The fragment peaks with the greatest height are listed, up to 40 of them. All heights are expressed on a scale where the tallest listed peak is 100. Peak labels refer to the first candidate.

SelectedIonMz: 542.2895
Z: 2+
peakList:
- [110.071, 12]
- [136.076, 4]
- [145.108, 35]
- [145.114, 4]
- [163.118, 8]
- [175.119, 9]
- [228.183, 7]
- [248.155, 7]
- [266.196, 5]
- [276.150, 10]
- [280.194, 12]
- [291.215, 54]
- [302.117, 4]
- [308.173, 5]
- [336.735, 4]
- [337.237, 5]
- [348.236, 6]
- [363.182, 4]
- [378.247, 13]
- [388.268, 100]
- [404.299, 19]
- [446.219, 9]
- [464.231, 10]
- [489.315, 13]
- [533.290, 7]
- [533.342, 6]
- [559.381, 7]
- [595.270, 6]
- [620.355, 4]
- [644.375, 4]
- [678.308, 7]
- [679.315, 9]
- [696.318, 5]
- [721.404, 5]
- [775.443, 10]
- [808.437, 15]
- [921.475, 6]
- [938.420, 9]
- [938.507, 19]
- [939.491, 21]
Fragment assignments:
m/z 291.215: y1 +K(itraq4)
m/z 388.268: y2 +P
m/z 489.315: y3 +T
m/z 620.355: y4 +M
m/z 721.404: y5 +T
m/z 808.437: y6 +S
m/z 276.150: b1 +(itraq4)-M
m/z 363.182: b2 +S
m/z 464.231: b3 +T
m/z 595.270: b4 +M
m/z 696.318: b5 +T
m/z 446.219: b3-H2O
m/z 678.308: b5-H2O
m/z 248.155: a1
m/z 533.290: prec-H2O++
m/z 145.108: tag ion
Proposed sequence: (itraq4)-MSTMTPK(itraq4) (near certain)
PTMs: an iTRAQ 4-plex tag on the N-terminus and an iTRAQ 4-plex tag on K7; Molecular formula: C40[13C]6H82N10[15N]2O13S2; Theoretical neutral mass: 1082.5708 Da; Precursor mass error: -5.8 ppm; Intensity explained: 58%; Backbone bonds with an ion: 6 of 6; Taxon: Mus musculus; Residues whose order the peaks leave open: none

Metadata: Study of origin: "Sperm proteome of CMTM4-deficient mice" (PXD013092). This one is from Mus musculus. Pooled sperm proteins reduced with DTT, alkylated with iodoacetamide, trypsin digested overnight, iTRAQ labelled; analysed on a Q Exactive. Sample conditions: material: sperm; itraq mix: Cmtm4 knockout and wild type. The digesting enzyme was trypsin. Measured on Q Exactive.